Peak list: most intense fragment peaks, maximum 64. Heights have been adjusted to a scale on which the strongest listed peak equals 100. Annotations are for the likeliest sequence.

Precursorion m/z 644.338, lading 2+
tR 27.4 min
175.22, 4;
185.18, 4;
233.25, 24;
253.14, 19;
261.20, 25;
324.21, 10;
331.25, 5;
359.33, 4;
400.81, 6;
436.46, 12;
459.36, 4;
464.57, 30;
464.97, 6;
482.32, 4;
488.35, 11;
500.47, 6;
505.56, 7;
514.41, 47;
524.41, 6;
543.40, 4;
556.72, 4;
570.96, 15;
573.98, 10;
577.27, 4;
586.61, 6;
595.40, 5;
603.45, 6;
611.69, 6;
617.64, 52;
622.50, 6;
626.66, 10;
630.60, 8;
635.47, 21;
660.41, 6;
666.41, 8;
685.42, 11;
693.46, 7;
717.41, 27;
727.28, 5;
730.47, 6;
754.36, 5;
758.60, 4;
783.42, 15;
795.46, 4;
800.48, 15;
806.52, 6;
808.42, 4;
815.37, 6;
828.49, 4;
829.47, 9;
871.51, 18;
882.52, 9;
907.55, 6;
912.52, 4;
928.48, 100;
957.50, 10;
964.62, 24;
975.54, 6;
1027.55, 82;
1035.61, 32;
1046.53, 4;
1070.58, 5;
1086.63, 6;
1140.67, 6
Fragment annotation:
253.14 b2
324.21 b3
331.25 y3
459.36 y4
482.32 b5
577.27 b6-H2O
595.40 b6
622.50 y5
635.47 precursor-H2O^2
666.41 b7
693.46 y6
806.52 y7
829.47 b8
907.55 y8
957.50 b9
964.62 y9
1035.61 y10
1070.58 b10
First choice: DHAGTIAYQLAK (99%)
Molecular formula: C57H90N16O18 | Calculated mass: 1286.6619 Da | Backbone bonds with an ion: 9 of 11 | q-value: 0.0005 | Order not fixed by the main ion series: D1-H2, A11-K12

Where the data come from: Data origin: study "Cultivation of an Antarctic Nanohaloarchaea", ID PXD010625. Sample conditions: run type: fraction series; organism: Candidatus Nanohaloarchaeum antarcticus with Halorubrum lacusprofundi (enrichment co-culture); material: cells (whole cell protein extract); extract: SDS-PAGE gel slice, in-gel trypsin digest; fraction: gel slice below 52 kDa. The digestion used trypsin. Instrument for these spectra: Orbitrap Fusion Lumos. MS2 resolution: low (0.5 m/z tolerance).